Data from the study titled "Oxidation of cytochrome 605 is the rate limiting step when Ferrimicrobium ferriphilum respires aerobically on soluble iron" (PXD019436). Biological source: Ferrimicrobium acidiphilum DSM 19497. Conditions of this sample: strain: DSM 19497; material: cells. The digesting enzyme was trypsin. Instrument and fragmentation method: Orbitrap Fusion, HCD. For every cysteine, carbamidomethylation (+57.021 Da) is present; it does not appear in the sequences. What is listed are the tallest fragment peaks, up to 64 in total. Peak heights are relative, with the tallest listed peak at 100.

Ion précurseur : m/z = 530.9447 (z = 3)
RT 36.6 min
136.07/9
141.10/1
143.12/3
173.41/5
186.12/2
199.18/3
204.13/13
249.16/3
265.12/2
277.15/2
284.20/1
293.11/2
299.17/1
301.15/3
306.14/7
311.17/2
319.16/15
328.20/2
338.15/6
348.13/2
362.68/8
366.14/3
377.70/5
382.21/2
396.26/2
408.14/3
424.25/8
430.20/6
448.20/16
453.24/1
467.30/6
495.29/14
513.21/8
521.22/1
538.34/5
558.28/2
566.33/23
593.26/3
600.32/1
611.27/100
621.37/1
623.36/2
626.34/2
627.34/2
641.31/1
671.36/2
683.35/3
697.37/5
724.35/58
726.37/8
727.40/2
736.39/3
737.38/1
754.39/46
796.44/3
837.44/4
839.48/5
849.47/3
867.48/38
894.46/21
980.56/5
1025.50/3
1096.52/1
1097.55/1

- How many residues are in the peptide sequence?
  A total of 16 residues.

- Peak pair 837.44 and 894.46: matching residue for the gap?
  The gap equals 57.02 and corresponds to glycine (G), which has a residue mass of 57.02.

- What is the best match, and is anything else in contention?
  APVGGIAMGLIYEDGK (confidence 0.99)

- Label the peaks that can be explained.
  [(611.27, "y5"), (724.35, "y6"), (754.39, "b9"), (867.48, "b10"), (566.33, "b7"), (894.46, "y8"), (448.20, "y4"), (319.16, "y3"), (495.29, "b6"), (204.13, "y2"), (136.07, "imm. Y"), (362.68, "y6^2+"), (424.25, "PVGGI internal"), (306.14, "y5^2+"), (430.20, "y4-18"), (467.30, "a6"), (839.48, "a10"), (697.37, "b8"), (980.56, "b11"), (538.34, "a7"), (837.44, "y7"), (593.26, "y5-18"), (1025.50, "y9"), (849.47, "b10-18"), (249.16, "IY-28 internal"), (408.14, "YED internal"), (301.15, "y3-18"), (277.15, "IY internal"), (293.11, "YE internal"), (382.21, "b5"), (265.12, "YE-28 internal"), (311.17, "PVGG internal"), (186.12, "y2-18"), (521.22, "IYED internal"), (284.20, "GLI internal"), (141.10, "a2"), (299.17, "GGIA internal")]

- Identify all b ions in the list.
  b5, b6, b7, b8, b9, b10 and b11.

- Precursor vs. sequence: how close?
  Error 0.0 ppm vs. calculated m/z 530.9447.